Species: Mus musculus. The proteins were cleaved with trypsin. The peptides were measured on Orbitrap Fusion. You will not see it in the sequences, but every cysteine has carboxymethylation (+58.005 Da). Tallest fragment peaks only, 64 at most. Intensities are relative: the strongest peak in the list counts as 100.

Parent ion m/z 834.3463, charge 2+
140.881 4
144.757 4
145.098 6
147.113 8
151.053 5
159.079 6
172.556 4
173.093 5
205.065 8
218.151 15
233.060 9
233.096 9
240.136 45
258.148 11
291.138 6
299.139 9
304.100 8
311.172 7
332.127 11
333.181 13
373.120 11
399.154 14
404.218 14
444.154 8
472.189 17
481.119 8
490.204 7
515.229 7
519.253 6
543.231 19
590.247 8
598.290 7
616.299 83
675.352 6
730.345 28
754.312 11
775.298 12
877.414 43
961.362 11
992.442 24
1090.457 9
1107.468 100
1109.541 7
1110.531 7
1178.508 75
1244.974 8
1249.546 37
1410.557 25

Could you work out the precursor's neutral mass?
Neutral mass = 2 × (m/z − 1.00728) = 1666.678 Da.

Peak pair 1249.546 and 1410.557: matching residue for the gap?
The peaks are 161.011 apart, matching cysteine (C) with carboxymethylation with residue mass 161.015.

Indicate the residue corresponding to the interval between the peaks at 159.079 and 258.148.
For a gap of 99.069, the match is valine (V), with residue mass 99.068.

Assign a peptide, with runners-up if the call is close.
GTVCAAN(+0.98)DFNPDADAK (confident, 99%)

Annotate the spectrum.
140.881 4 unassigned
144.757 4 unassigned
145.098 6 unassigned
147.113 8 y1
151.053 5 unassigned
159.079 6 b2
172.556 4 unassigned
173.093 5 unassigned
205.065 8 internal-CA-CO
218.151 15 y2
233.060 9 internal-CA
233.096 9 unassigned
240.136 45 b3-H2O
258.148 11 b3
291.138 6 unassigned
299.139 9 unassigned
304.100 8 internal-CAA
311.172 7 unassigned
332.127 11 unassigned
333.181 13 y3
373.120 11 unassigned
399.154 14 internal-PDAD
404.218 14 y4
444.154 8 unassigned
472.189 17 b5-H2O
481.119 8 unassigned
490.204 7 b5
515.229 7 unassigned
519.253 6 unassigned
543.231 19 b6-H2O
590.247 8 unassigned
598.290 7 y6-H2O
616.299 83 y6
675.352 6 unassigned
730.345 28 y7
754.312 11 unassigned
775.298 12 unassigned
877.414 43 y8
961.362 11 unassigned
992.442 24 y9
1090.457 9 unassigned
1107.468 100 y10
1109.541 7 unassigned
1110.531 7 unassigned
1178.508 75 y11
1244.974 8 unassigned
1249.546 37 y12
1410.557 25 y13